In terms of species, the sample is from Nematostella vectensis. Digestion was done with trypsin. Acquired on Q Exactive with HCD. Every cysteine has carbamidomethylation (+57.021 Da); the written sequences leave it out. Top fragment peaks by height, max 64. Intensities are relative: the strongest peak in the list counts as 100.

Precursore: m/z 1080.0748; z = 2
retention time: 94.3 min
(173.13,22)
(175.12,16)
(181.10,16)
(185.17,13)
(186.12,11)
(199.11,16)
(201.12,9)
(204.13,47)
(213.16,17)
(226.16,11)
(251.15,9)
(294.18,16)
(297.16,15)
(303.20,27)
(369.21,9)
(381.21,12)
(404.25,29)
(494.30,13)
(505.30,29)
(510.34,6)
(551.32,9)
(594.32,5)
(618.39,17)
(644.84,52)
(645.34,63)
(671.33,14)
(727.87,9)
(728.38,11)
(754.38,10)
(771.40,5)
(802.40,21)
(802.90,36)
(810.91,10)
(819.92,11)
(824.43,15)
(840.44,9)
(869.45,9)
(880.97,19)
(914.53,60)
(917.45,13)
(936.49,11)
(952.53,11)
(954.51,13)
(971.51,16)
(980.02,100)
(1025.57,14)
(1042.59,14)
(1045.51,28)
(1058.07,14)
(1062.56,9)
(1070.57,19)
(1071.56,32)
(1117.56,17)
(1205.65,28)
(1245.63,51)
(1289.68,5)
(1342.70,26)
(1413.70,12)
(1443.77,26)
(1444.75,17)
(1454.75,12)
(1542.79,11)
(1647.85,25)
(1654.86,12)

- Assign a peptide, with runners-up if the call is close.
  1) SLPTLGFTHYQPAQLTTVGK - near certain

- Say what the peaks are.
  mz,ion
173.13,a2
181.10,int PT-18
186.12,y2-18
199.11,int PT
201.12,b2
204.13,y2
297.16,int QPA
303.20,y3
369.21,int PTLG
381.21,b4-18
404.25,y4
494.30,b5-18
505.30,y5
551.32,b6-18
594.32,y11-18^2
618.39,y6
771.40,b14^2
824.43,y15^2
869.45,b16-18^2
880.97,y16^2
914.53,y9
936.49,b9-18
954.51,b9
971.51,y18-17^2
980.02,y18^2
1025.57,y10-17
1042.59,y10
1071.56,parent-17^2
1117.56,b10
1205.65,y11
1245.63,b11
1413.70,b13
1443.77,y13
1647.85,y15
1654.86,b15

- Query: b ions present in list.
  b2, b9, b10, b11, b13, b14 and b15.

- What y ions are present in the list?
  y2, y3, y4, y5, y6, y9, y10, y11, y13, y15, y16 and y18.